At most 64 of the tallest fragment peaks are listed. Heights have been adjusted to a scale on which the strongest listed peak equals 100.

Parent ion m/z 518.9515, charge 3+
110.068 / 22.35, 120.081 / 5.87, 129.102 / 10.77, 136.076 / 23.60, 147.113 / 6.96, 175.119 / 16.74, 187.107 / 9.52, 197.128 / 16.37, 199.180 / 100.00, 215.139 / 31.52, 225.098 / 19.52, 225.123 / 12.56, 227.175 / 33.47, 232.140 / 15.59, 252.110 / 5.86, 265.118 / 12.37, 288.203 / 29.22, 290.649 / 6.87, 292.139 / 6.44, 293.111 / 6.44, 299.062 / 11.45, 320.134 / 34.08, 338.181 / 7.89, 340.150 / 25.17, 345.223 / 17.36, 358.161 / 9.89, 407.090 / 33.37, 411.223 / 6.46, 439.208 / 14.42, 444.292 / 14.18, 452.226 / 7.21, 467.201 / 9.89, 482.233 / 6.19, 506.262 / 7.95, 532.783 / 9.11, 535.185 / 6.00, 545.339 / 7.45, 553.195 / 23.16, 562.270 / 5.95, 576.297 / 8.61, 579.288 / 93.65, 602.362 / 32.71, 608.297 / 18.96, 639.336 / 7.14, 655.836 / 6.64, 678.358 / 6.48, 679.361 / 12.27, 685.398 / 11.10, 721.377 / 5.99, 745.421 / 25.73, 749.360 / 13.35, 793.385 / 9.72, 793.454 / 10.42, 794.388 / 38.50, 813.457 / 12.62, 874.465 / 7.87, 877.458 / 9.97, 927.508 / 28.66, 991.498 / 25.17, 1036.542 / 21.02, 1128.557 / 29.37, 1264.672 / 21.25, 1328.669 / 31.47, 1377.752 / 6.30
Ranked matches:
  LLISHNQM[+15.9949]GTVIGR | 0.99
PTMs: oxidation on M8
Elemental formula: C66H115N21O20S
Theoretical neutral mass: 1553.8348 Da
Intensity explained: 39%
Bonds covered: 12 of 13
Source protein: K Homology domain-containing protein (SMACR_00067, A0A8S8ZHL5)
Protein positions: 140-153
Organism: Sordaria macrospora
Measured neutral mass: 1553.833 Da
Stretches of unproven order: Q7-M8
Labelled peaks: 175.119 = y_1, 199.180 = a_2, 227.175 = b_2, 232.140 = y_2, 338.181 = ISH internal, 345.223 = y_3, 444.292 = y_4, 452.226 = ISHN internal, 467.201 = SHNQ internal, 545.339 = y_5, 576.297 = y_11-CH4SO^2+, 602.362 = y_6, 608.297 = y_11^2+, 655.836 = y_12-H2O^2+, 685.398 = y_7-CH4SO, 721.377 = y_13^2+, 813.457 = y_8-CH4SO, 877.458 = y_8, 991.498 = y_9, 1128.557 = y_10, 1264.672 = y_12-CH4SO, 1328.669 = y_12, 1377.752 = y_13-CH4SO
Likely interfering peptide: EIDVPYGSR, charge 2, m/z 518.26; its peaks: 358.161 = b_3, 482.233 = y_4, 579.288 = y_5, 678.358 = y_6, 793.385 = y_7

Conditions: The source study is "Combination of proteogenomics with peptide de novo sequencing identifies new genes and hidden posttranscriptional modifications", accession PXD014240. The sample material stems from Sordaria macrospora. Sample conditions: strain: R19027 (wild type); genotype: wild type; genome: PRJNA391581; material: mycelium; time: 7 days; medium: BMM liquid medium; method: trypsin digestion, pH 8. Cleaved with trypsin.